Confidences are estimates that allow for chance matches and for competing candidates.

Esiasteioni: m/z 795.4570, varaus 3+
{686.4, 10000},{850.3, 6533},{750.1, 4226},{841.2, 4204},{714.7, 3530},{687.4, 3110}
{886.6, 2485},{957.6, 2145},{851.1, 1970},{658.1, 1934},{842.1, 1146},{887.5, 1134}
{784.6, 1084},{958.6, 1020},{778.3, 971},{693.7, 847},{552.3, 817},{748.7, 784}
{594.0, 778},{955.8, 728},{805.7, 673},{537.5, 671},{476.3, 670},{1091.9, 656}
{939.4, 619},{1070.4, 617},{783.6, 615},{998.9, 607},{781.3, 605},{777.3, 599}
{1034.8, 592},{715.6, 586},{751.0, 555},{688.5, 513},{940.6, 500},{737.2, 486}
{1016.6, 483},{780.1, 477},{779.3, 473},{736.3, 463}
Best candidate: LPAHM(ox)VPVVLLQLASLPLSANGK
Posterior probability: 90%
Lower-ranked matches: -
Molecular formula: C109H186N28O29S
Explained intensity: 72%
Observed mass: 2383.349 Da
Interpreted peaks:
{686.4, 10000} (y7),{850.3, 6533} (b16++),{750.1, 4226} (b14++),{841.2, 4204} (b16-H2O++),{714.7, 3530} (b13++),{687.4, 3110} (y7 isotope)
{886.6, 2485} (y9),{957.6, 2145} (y10),{851.1, 1970} (unassigned),{658.1, 1934} (b12++),{842.1, 1146} (unassigned),{887.5, 1134} (y9 isotope)
{784.6, 1084} (b15-H2O++),{958.6, 1020} (y10 isotope),{778.3, 971} (unassigned),{693.7, 847} (unassigned),{552.3, 817} (unassigned),{748.7, 784} (unassigned)
{594.0, 778} (b11++),{955.8, 728} (unassigned),{805.7, 673} (unassigned),{537.5, 671} (b10++),{476.3, 670} (y5),{1091.9, 656} (unassigned)
{939.4, 619} (unassigned),{1070.4, 617} (unassigned),{783.6, 615} (unassigned),{998.9, 607} (b19++),{781.3, 605} (unassigned),{777.3, 599} (unassigned)
{1034.8, 592} (unassigned),{715.6, 586} (unassigned),{751.0, 555} (unassigned),{688.5, 513} (unassigned),{940.6, 500} (unassigned),{737.2, 486} (unassigned)
{1016.6, 483} (unassigned),{780.1, 477} (unassigned),{779.3, 473} (unassigned),{736.3, 463} (unassigned)

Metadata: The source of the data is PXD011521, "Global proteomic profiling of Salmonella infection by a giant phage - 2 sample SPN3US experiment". Protease: trypsin. MS/MS acquired on LTQ Orbitrap Velos. MS2 resolution: low (0.5 m/z tolerance).